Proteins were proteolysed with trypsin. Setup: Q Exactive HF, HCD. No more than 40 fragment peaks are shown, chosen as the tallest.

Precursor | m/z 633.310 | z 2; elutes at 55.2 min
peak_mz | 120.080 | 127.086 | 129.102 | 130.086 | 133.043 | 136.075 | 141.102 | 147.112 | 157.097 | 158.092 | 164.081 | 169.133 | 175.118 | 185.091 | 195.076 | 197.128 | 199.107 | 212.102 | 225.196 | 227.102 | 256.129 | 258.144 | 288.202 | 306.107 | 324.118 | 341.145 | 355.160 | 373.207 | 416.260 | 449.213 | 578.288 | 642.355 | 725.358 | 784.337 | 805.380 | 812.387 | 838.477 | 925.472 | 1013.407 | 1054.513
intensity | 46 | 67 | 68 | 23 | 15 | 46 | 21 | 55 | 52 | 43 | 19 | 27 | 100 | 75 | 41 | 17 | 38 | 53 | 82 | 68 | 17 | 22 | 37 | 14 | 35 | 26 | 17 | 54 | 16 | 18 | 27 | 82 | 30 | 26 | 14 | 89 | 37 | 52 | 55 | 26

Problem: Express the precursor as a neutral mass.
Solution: The value is 1264.605 Da, the product of (m/z − 1.00728) and 2.

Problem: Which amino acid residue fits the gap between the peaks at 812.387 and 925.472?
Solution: A difference of 113.085 is observed; it matches leucine or isoleucine (L/I), residue mass 113.084.

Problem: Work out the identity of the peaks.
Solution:
175.118: y1+
578.288: y5+
725.358: y6+
812.387: y7+
925.472: y8+
1054.513: y9+
212.102: b2+
341.145: b3+
158.092: y1-NH3+
195.076: b2-NH3+
324.118: b3-NH3+
120.080: imm(F)

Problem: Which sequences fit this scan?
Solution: NPEISFTQSSR (confidence 0.99)

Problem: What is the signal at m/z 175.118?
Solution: m/z 175.118, ion y1+, the last residue (R), charge 1+.

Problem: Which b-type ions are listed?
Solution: b2 and b3.